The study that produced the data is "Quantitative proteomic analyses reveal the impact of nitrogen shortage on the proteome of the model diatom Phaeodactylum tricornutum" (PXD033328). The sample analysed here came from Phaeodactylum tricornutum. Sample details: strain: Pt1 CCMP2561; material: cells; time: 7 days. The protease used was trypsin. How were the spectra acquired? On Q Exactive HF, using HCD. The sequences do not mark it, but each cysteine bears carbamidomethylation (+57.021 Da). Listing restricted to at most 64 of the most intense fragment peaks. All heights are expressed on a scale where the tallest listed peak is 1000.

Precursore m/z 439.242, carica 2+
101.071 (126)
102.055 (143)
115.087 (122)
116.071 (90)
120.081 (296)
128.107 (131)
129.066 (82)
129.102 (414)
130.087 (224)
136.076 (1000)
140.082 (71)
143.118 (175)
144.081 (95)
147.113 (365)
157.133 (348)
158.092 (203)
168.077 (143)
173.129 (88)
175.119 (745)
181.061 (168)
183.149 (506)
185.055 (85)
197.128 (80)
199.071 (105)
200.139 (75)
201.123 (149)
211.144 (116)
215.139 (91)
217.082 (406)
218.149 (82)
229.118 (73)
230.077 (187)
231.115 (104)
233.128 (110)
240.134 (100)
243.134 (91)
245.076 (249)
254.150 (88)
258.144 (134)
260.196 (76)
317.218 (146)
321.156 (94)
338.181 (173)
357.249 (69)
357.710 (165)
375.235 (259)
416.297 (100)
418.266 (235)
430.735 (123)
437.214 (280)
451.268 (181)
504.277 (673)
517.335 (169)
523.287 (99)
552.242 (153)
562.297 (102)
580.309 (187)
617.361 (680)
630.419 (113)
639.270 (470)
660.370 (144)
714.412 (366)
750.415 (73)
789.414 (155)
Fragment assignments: 175.119 y1+; 375.235 y3+; 504.277 y4+; 617.361 y5+; 714.412 y6+; 357.710 y6++; 158.092 y1-NH3+; 233.128 a2+; 102.055 imm. E; 136.076 imm. Y
Rank 1: YPIESIR
Confidence: firm, 98%
Modifications: none; Explained intensity: 33%; Backbone bonds with an ion: 5 of 6; Source protein: Pyruvate kinase (PTTT1_LOCUS19982, A0A8J9TBN6); Organism: Phaeodactylum tricornutum; Measured neutral mass: 876.469 Da; Order not shown by the fragments: S5-I6